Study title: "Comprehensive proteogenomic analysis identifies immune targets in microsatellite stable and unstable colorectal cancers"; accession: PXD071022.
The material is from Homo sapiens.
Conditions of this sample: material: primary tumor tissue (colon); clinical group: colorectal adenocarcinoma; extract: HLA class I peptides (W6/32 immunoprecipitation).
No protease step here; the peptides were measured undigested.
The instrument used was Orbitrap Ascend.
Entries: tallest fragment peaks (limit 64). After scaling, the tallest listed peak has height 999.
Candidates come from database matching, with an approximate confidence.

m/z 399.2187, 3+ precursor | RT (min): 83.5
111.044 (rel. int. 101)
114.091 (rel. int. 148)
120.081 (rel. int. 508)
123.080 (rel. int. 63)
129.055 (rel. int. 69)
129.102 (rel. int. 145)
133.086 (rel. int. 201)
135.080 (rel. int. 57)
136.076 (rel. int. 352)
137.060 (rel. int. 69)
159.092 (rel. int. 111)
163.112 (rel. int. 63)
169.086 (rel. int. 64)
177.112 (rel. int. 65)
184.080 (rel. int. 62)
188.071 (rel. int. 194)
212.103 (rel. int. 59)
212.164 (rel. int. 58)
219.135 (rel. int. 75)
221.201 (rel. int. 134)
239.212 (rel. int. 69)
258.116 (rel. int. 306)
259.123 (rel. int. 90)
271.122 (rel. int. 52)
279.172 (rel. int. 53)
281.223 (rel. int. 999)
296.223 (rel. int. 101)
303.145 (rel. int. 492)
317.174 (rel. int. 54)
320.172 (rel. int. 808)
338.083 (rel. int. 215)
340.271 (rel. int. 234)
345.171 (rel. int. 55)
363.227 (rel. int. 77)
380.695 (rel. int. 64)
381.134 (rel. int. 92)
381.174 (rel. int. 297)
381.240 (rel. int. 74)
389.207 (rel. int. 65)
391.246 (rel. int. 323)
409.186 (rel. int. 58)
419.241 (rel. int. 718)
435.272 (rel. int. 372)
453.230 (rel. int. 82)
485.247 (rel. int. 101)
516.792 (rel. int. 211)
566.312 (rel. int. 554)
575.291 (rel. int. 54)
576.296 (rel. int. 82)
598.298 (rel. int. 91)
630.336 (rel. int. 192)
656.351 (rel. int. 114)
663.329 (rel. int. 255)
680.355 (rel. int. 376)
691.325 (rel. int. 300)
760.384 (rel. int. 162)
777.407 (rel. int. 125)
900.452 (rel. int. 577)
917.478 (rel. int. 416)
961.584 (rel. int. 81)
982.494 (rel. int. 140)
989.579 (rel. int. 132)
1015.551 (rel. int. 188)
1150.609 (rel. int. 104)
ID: YRVPNMRFL
Confidence: 99%
Also possible: -
Mods: none; Chemical formula: C55H86N16O12S; Theoretical neutral mass: 1194.6332 Da; Mass error: +0.9 ppm; Share of listed intensity explained: 56%; Backbone bonds with an ion: 7 of 8; From protein: 1-phosphatidylinositol 4,5-bisphosphate phosphodiesterase gamma-1 (PLCG1, P19174); Protein positions: 186-194
Ion assignments:
y1-H2O 114.091
Imm-F 120.081
Imm-Y 136.076
int(PN) 212.103
y2 279.172
b2-NH3 303.145
b2 320.172
y6-NH3++ 380.695
y6++ 389.207
a3 391.246
b3 419.241
y3 435.272
y8++ 516.792
y4 566.312
b5 630.336
y5-NH3 663.329
y5 680.355
y6-NH3 760.384
y6 777.407
b7-NH3 900.452
b7 917.478
y8-NH3 1015.551